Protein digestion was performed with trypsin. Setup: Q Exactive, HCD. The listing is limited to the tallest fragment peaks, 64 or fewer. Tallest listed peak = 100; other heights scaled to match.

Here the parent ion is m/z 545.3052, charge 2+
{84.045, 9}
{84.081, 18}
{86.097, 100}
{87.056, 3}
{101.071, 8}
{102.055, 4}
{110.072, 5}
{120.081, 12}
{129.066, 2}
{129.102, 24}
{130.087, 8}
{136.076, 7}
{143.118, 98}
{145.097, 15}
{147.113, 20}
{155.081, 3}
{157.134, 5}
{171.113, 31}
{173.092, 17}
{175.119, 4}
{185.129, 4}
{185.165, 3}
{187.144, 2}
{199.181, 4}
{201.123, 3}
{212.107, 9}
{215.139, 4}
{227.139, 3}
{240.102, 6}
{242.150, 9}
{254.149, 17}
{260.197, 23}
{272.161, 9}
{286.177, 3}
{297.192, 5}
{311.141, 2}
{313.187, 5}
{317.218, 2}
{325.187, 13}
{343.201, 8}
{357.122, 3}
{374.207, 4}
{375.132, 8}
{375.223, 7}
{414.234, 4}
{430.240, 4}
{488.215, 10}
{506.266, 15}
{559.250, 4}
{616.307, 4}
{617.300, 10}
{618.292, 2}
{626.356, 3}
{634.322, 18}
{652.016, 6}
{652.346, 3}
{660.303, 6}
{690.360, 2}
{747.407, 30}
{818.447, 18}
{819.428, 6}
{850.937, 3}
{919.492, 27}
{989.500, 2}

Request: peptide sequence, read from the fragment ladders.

Precursor m/z 545.3052, charge 2+, neutral mass 1088.596 Da.

y series, read from the C-terminus, starting from water plus a proton (19.018):
y1 147.113: +128.095 = K
y2 260.197: +113.084 = L/I
y3 375.223: +115.026 = D
y4 506.266: +131.043 = M
y5 634.322: +128.056 = Q
y6 747.407: +113.085 = L/I
y7 818.447: +71.040 = A
y8 919.492: +101.045 = T
MH+ - last y ion: 170.11 = possibly A + V, or G + L/I

b ladder, starting at 1.007 for a proton, read from the N-terminus:
b2 171.113: +170.106 = possibly A + V, or G + L/I
b3 272.161: +101.048 = T
b4 343.201: +71.040 = A

Sequence with mass gaps: {170.106}TALQMDLK. Leu and Ile weigh the same, so both are written L.

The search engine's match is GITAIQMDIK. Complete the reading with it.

170.106 Da is GI, whose residues add up to 170.106.
Peptide mass: 1088.590 Da (calculated).

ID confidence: 99%
Annotation:
mz,ion
147.113,y1
260.197,y2
375.223,y3
506.266,y4
634.322,y5
747.407,y6
374.207,y6++
818.447,y7
919.492,y8
171.113,b2
272.161,b3
343.201,b4
129.102,y1-H2O
130.087,y1-NH3
616.307,y5-H2O
617.300,y5-NH3
254.149,b3-H2O
325.187,b4-H2O
143.118,a2
145.097,int TA-CO
155.081,int TA-H2O
157.134,int AI-CO
173.092,int TA
185.129,int AI
187.144,int IT-CO
215.139,int IT
242.150,int IQ
286.177,int ITA
313.187,int AIQ
375.132,int QMD
414.234,int TAIQ
488.215,int IQMD
84.045,Q-NH3 immonium
84.081,K-NH3 immonium
86.097,L/I immonium
101.071,Q immonium